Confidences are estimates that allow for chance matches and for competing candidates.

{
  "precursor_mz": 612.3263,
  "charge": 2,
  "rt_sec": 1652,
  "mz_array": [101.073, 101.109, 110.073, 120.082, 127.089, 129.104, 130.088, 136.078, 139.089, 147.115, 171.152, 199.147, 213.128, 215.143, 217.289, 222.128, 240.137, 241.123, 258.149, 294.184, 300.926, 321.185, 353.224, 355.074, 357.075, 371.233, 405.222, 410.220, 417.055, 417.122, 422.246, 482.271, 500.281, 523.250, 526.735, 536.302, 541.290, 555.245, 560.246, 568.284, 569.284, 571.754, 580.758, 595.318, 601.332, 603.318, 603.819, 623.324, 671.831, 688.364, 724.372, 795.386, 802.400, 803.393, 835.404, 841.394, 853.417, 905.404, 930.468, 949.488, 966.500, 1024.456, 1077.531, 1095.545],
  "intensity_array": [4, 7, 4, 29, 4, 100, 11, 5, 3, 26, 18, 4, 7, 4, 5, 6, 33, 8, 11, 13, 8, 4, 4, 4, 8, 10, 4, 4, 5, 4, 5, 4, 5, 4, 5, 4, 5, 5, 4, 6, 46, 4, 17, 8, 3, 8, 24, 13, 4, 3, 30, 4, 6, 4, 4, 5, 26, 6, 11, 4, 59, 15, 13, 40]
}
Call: KELETSNQFK
Estimated probability: 99%
Formula: C53H86N14O19
Precursor error: +15.3 ppm
Share of listed intensity explained: 68%
Bonds covered: 9 of 9
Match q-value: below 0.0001
Precursor neutral mass: 1222.638 Da
Order not fixed by the main ion series: none
Fragment assignments: imm(Q) (101.073), a1 (101.109), imm(F) (120.082), y1-H2O (129.104), y1-NH3 (130.088), y1 (147.115), b2-H2O (240.137), b2-NH3 (241.123), b2 (258.149), y2 (294.184), b3-H2O (353.224), b3 (371.233), y3-NH3 (405.222), y3 (422.246), b4-H2O (482.271), b4 (500.281), b5 (601.332), p-H2O 2+ (603.318), p-NH3 2+ (603.819), y5 (623.324), b6 (688.364), y6 (724.372), b7 (802.400), y7-H2O (835.404), y7 (853.417), b8 (930.468), y8-NH3 (949.488), y8 (966.500), b9 (1077.531), y9 (1095.545)

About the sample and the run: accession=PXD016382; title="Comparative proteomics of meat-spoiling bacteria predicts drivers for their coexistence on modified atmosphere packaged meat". Sample conditions: material: bacterial cells; medium: meat simulation medium; time: exponential growth phase. The peptides result from digestion with trypsin. Note that the data were acquired on Q Exactive HF-X with HCD fragmentation.